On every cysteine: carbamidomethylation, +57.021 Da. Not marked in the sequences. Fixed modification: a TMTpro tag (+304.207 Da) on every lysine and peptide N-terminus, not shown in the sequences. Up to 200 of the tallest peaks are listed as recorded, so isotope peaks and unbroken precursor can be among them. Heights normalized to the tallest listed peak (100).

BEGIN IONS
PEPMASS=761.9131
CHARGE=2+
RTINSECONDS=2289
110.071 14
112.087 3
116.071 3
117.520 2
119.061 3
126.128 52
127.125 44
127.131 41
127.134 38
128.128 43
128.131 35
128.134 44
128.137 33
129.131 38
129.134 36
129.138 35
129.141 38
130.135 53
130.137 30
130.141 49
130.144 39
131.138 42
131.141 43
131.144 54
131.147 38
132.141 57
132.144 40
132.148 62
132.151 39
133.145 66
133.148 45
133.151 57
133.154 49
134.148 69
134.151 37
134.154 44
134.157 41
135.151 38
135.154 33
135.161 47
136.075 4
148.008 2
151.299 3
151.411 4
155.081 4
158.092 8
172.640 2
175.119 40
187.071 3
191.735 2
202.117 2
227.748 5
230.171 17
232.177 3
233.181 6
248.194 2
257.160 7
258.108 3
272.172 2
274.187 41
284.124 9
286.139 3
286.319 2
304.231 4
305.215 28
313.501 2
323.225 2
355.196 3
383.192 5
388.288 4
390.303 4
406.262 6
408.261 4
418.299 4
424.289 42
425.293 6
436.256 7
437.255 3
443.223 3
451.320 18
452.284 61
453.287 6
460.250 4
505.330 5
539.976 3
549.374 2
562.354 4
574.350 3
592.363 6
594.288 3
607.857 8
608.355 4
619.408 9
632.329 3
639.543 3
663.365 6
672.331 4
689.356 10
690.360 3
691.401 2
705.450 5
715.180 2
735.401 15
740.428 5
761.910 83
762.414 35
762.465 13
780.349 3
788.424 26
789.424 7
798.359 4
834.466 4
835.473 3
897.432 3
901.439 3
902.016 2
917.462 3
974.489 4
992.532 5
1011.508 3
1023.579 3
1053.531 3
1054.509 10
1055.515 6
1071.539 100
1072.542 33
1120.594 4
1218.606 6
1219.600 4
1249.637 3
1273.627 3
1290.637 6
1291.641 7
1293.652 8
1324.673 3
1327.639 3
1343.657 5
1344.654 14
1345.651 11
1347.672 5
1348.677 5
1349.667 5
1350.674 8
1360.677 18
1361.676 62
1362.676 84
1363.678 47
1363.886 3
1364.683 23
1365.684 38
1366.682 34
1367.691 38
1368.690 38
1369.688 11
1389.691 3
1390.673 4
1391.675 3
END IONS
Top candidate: FPGEVGTAGEVR
Confidence in the match: 0.99
Calculated mass: 1521.8112 Da; Precursor error: +0.3 ppm; Backbone bonds with an ion: 11 of 11; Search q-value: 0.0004; Precursor neutral mass: 1521.812 Da
Annotation:
m/z 1071.539: y11
m/z 761.910: p^2
m/z 134.148: tag reporter
m/z 133.145: tag reporter
m/z 132.148: tag reporter
m/z 452.284: b1
m/z 133.151: tag reporter
m/z 132.141: tag reporter
m/z 131.144: tag reporter
m/z 130.135: tag reporter
m/z 126.128: tag reporter
m/z 133.154: tag reporter
m/z 130.141: tag reporter
m/z 135.161: tag reporter
m/z 133.148: tag reporter
m/z 128.134: tag reporter
m/z 127.125: tag reporter
m/z 134.154: tag reporter
m/z 131.141: tag reporter
m/z 128.128: tag reporter
m/z 131.138: tag reporter
m/z 424.289: a1
m/z 274.187: y2
m/z 127.131: tag reporter
m/z 134.157: tag reporter
m/z 132.144: tag reporter
m/z 175.119: y1
m/z 130.144: tag reporter
m/z 132.151: tag reporter
m/z 135.151: tag reporter
m/z 129.131: tag reporter
m/z 127.134: tag reporter
m/z 129.141: tag reporter
m/z 131.147: tag reporter
m/z 134.151: tag reporter
m/z 129.134: tag reporter
m/z 129.138: tag reporter
m/z 762.414: p^2 13C
m/z 128.131: tag reporter
m/z 128.137: tag reporter
m/z 135.154: tag reporter
m/z 1072.542: y11 13C
m/z 130.137: tag reporter
m/z 305.215: intact tag
m/z 788.424: y8
m/z 735.401: b4
m/z 689.356: y7
m/z 1054.509: y11-NH3
m/z 284.124: internal PGE
m/z 158.092: y1-NH3
m/z 789.424: y8 13C
m/z 257.160: y2-NH3
m/z 425.293: a1 13C
m/z 1055.515: y11-NH3 13C
m/z 453.287: b1 13C
m/z 383.192: internal PGEV
m/z 992.532: b7
m/z 460.250: y4
m/z 834.466: b5
m/z 672.331: y7-NH3
m/z 1120.594: b9
m/z 974.489: y10
m/z 1053.531: y11-H2O
m/z 258.108: internal AGE
m/z 917.462: y9
m/z 1249.637: b10
m/z 632.329: y6
m/z 112.087: imm R-NH3
m/z 690.360: y7 13C
m/z 286.139: internal GEV
m/z 443.223: y4-NH3
m/z 835.473: b5 13C

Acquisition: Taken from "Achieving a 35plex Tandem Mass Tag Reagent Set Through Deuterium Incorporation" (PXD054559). The biological material was derived from Homo sapiens. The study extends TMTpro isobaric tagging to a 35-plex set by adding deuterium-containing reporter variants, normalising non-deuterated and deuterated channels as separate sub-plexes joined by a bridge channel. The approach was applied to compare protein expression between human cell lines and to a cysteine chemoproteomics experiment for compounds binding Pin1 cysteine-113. Recorded for this sample: material: cells. Digestion: trypsin. Fragmentation was done with HCD.